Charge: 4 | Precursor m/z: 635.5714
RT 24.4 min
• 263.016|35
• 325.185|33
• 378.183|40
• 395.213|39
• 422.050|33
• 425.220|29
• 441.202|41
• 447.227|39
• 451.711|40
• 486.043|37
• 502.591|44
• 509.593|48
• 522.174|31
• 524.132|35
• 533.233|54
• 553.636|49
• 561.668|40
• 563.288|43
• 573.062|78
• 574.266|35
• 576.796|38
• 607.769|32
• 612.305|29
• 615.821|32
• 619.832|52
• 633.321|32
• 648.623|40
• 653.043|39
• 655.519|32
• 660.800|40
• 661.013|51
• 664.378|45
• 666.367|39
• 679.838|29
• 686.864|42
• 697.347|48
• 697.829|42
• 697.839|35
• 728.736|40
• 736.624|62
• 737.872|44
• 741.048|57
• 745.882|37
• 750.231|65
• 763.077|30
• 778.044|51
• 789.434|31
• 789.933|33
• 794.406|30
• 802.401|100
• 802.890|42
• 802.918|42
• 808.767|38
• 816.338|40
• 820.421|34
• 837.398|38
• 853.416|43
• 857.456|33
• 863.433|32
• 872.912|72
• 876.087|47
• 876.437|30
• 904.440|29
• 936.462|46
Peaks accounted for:
- y_8++, 563.29
- y_11++ +NGP, 697.35
- y_13++ +PI, 802.40
- y_15++ +GM(ox), 904.44
- b_7+, 789.43
- b_7++, 395.21
- b_8+ +M(ox), 936.46
Putative peptide: KQAQYLGM(ox)PINGPFKPDHYRY (0.90)
PTMs: oxidation on M8; Theoretical neutral mass: 2538.2478 Da; Explained intensity: 13%; Cleavages seen: 5 of 20; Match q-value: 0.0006; Measured neutral mass: 2538.256 Da; Order not shown by the fragments: K1-L6, P9-I10, N11-P13, F14-Y21

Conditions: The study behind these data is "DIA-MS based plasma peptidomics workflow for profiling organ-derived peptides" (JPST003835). Origin (species): Mus musculus. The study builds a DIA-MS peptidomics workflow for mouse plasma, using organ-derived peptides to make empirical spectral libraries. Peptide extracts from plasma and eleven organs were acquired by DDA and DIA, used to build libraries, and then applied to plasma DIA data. The sample: material: liver; extract: endogenous peptide extract. Sample preparation did not include digestion with a protease. Spectra from timsTOF HT.